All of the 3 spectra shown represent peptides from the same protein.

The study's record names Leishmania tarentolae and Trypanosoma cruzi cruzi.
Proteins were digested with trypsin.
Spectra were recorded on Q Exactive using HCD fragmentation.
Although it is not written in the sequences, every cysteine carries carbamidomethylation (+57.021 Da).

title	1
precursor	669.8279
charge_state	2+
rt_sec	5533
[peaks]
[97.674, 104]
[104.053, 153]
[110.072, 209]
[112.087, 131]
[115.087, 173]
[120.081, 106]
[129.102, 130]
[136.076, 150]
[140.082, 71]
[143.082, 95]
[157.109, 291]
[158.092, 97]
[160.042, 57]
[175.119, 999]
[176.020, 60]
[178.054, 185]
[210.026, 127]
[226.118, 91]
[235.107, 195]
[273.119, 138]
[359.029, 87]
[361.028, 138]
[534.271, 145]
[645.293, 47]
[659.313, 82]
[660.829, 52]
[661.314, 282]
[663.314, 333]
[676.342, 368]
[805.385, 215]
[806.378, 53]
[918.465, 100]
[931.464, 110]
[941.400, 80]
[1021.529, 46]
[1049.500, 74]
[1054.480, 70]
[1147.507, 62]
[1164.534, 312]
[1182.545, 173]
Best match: RQLYDELMDR
Assignment confidence: 0.99
Explained peaks: 175.119 = y1, 676.342 = b5, 663.314 = y5, 1164.534 = b9, 157.109 = y1-H2O, 661.314 = p-NH3++, 805.385 = b6, 1182.545 = y9, 104.053 = M immonium, 136.076 = Y immonium, 534.271 = y4, 273.119 = y2-NH3, 112.087 = R-NH3 immonium, 918.465 = b7, 158.092 = y1-NH3, 659.313 = b5-NH3, 941.400 = y7, 1049.500 = b8, 1054.480 = y8, 1147.507 = b9-NH3, 660.829 = p-H2O++, 645.293 = y5-H2O

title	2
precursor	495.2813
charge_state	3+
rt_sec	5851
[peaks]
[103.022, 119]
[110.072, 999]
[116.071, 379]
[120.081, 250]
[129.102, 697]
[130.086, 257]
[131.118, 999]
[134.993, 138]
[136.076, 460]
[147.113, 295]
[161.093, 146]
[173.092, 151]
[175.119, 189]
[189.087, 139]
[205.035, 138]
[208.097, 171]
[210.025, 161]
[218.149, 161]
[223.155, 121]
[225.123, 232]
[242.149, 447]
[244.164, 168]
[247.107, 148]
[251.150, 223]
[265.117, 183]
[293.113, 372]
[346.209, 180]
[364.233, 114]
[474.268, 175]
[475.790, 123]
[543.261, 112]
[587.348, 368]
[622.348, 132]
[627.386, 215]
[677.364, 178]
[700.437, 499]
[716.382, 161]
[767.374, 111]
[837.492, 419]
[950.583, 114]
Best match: LQYELHLLQQAK
Assignment confidence: 0.99
Explained peaks: 110.072 = H immonium, 129.102 = y1-H2O, 700.437 = y6, 136.076 = Y immonium, 242.149 = b2, 837.492 = y7, 293.113 = internal-YE, 587.348 = y5, 147.113 = y1, 130.086 = y1-NH3, 225.123 = b2-NH3, 251.150 = internal-LH, 265.117 = internal-YE-CO, 346.209 = y3, 677.364 = y11-NH3++, 474.268 = y4, 218.149 = y2, 475.790 = y8++, 223.155 = internal-LH-CO, 364.233 = internal-LHL, 950.583 = y8, 767.374 = b6-NH3

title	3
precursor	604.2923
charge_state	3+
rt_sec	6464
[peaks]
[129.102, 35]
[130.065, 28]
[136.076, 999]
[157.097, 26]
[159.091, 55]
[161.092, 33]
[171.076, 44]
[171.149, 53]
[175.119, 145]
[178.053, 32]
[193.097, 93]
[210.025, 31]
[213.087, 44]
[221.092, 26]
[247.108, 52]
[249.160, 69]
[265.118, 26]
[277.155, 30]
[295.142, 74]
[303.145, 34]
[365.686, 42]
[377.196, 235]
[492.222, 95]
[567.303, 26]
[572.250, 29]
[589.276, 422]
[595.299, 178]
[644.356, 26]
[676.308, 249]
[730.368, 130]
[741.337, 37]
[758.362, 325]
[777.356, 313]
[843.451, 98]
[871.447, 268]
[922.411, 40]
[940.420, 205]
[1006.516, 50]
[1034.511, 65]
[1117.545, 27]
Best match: YRFQYLYTSPDMAR
Assignment confidence: 0.99
Explained peaks: 136.076 = Y immonium, 589.276 = y5, 758.362 = b5, 777.356 = y7, 871.447 = b6, 676.308 = y6, 377.196 = y3, 940.420 = y8, 595.299 = b4, 175.119 = y1, 730.368 = a5, 843.451 = a6, 492.222 = y4, 295.142 = y5++, 249.160 = internal-YL-CO, 1034.511 = b7, 247.108 = internal-YT-H2O, 1006.516 = a7, 213.087 = internal-PD, 922.411 = y8-H2O, 741.337 = b5-NH3, 303.145 = b2-NH3, 277.155 = internal-YL, 572.250 = y5-NH3, 1117.545 = b8-H2O, 265.118 = internal-YT, 567.303 = a4

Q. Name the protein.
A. Uncharacterized protein (LtaPh_3028900, A0A640KMF6, Leishmania tarentolae).

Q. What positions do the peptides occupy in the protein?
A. RQLYDELMDR (80-89), LQYELHLLQQAK (122-133), YRFQYLYTSPDMAR (322-335).

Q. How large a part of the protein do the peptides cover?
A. Coverage by residue: 36 of 457 (8%).